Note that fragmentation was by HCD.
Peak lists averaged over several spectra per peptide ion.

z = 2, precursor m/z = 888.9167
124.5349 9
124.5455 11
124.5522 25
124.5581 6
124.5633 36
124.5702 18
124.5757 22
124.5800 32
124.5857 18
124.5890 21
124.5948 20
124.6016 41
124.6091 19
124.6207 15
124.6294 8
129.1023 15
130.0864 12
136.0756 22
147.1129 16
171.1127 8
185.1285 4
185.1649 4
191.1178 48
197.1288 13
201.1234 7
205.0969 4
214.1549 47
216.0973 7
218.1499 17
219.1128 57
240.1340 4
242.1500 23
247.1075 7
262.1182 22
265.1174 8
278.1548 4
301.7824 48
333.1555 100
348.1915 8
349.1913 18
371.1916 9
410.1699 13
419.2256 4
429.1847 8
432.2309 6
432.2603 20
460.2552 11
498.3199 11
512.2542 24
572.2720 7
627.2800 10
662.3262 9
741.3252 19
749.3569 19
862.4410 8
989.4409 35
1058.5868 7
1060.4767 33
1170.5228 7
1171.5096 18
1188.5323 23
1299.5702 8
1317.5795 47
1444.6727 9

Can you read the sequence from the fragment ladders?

The precursor's neutral mass is 1775.819 Da, given m/z 888.9167 and charge 2+.

The y series goes from the C-terminus, and its starting value is water plus a proton (19.018):
y1 147.1129: +128.0951 = K
y2 218.1499: +71.0370 = A
y3 349.1913: +131.0414 = M
y4 512.2542: +163.0629 = Y
y5 627.2800: +115.0258 = D
y6 741.3252: +114.0452 = N
y8 989.4409: +248.1157 = a gap that could be F + T
y9 1060.4767: +71.0358 = A
y10 1188.5323: +128.0556 = Q
y11 1317.5795: +129.0472 = E
y12 1444.6727: +127.0932 = L/I(+14.02)
Last y ion to whole peptide (MH+): 332.15 = an unresolved gap

Stepping through the b ions from the N-terminus, beginning from a proton (1.007):
b2 219.1128: +218.1055 = a gap that could be A + F
b3 333.1555: +114.0427 = N
b4 460.2552: +127.0997 = L/I(+14.02)

These singly charged ions give only part of the sequence: [218.1055]NL[Methyl]EQA[248.1157]NDYMAK. L is written for L/I.

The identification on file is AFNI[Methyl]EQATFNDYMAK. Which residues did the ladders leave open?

Gap 218.1055 -> AF (218.106)
Gap 248.1157 -> TF (248.116)
Its calculated mass is 1775.819 Da, and the precursor gives 1775.819.

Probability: 0.99
Marked peaks: 147.1129 [y1]; 218.1499 [y2]; 349.1913 [y3]; 512.2542 [y4]; 627.2800 [y5]; 741.3252 [y6]; 989.4409 [y8]; 1060.4767 [y9]; 1188.5323 [y10]; 1317.5795 [y11]; 1444.6727 [y12]; 219.1128 [b2]; 333.1555 [b3]; 460.2552 [b4]; 129.1023 [y1-H2O]; 130.0864 [y1-NH3]; 201.1234 [y2-NH3]; 1170.5228 [y10-H2O]; 1171.5096 [y10-NH3]; 1299.5702 [y11-H2O]; 572.2720 [b5-NH3]; 191.1178 [a2]; 432.2603 [a4]; 214.1549 [internal-NI[Methyl]-CO]; 242.1500 [internal-NI[Methyl]]; 262.1182 [internal-FN]; 371.1916 [internal-NI[Methyl]E]; 136.0756 [Y immonium]